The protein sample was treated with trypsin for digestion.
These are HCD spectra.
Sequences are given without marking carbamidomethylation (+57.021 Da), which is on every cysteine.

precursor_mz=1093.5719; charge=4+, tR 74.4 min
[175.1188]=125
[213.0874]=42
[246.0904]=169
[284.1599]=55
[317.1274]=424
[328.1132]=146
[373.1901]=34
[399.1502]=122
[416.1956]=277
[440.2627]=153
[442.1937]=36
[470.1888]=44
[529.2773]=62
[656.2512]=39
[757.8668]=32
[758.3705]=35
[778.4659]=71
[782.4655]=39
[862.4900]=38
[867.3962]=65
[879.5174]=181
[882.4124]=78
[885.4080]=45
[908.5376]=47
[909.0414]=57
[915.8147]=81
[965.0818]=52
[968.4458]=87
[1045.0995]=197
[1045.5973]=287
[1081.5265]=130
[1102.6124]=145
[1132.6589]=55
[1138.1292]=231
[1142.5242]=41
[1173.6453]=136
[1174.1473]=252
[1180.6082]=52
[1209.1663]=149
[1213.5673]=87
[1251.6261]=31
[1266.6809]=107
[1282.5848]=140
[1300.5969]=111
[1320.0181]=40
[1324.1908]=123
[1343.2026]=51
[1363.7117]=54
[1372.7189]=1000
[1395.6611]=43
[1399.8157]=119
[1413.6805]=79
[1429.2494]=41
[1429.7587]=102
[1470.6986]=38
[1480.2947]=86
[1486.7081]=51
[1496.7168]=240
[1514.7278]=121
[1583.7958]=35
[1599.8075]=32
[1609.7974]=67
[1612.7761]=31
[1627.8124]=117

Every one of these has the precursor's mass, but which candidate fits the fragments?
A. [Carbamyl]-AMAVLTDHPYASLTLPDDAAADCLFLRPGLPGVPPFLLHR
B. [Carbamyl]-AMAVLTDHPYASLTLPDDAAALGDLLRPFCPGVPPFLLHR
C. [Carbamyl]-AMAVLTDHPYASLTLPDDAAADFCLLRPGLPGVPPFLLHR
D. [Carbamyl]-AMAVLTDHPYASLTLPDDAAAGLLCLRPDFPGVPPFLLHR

Choose A, [Carbamyl]-AMAVLTDHPYASLTLPDDAAADCLFLRPGLPGVPPFLLHR.

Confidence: probable
Annotation:
y25++ 1372.7189
b3+ 317.1274
y18++ isotope 1045.5973
b4+ 416.1956
y21++ isotope 1174.1473
b14-H2O+ 1496.7168
y20++ 1138.1292
y18++ 1045.0995
y7+ 879.5174
b2+ 246.0904
y7++ 440.2627
y22++ 1209.1663
int. PDD 328.1132
y19++ 1102.6124
b12-H2O+ 1282.5848
y21++ 1173.6453
y1+ 175.1188
y24++ 1324.1908
int. PDDA 399.1502
b14+ 1514.7278
y13+ 1399.8157
b15+ 1627.8124
b12+ 1300.5969
y23++ 1266.6809
y26++ isotope 1429.7587
b11+ 1213.5673
b13+ 1413.6805
b8+ 882.4124
y14++ 778.4659
b15-H2O+ 1609.7974
b5+ 529.2773
y16++ isotope 909.0414
y10+ 1132.6589
y25-H2O++ 1363.7117
y17++ 965.0818
b27++ 1486.7081
y16++ 908.5376
int. PDDAA 470.1888
b13-H2O+ 1395.6611
int. PD 213.0874
b10+ 1142.5242
y26++ 1429.2494
y6+ 782.4655
y7-NH3+ 862.4900
b14++ isotope 758.3705
a15+ 1599.8075
b14++ 757.8668